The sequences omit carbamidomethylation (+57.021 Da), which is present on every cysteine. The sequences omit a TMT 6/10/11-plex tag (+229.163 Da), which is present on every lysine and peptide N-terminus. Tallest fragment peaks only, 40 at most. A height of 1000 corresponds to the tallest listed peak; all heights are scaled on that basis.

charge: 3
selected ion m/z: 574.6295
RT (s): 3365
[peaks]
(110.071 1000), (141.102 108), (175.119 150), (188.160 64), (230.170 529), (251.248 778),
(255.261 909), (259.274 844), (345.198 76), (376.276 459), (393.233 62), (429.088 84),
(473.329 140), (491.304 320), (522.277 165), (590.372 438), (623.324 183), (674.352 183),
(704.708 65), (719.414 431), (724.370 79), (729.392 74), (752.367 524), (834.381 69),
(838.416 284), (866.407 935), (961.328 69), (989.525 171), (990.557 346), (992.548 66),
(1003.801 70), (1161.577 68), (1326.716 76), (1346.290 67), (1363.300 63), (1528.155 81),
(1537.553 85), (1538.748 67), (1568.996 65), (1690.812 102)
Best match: YETENHEVDK (prob. 99%)
Mods: only the fixed ones; Matched intensity: 52%; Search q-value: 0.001
Peak identities: y1 = 376.276 | y2 = 491.304 | y3 = 590.372 | y4 = 719.414 | b1 = 393.233 | b2 = 522.277 | b3 = 623.324 | b4 = 752.367 | b5 = 866.407 | a4 = 724.370 | a5 = 838.416 | immonium H = 110.071 | tag ion = 230.170

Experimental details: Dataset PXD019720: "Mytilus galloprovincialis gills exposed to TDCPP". The sample was taken from Mytilus galloprovincialis. Proteins were subjected to digestion with trypsin. MS used: LTQ Orbitrap Elite.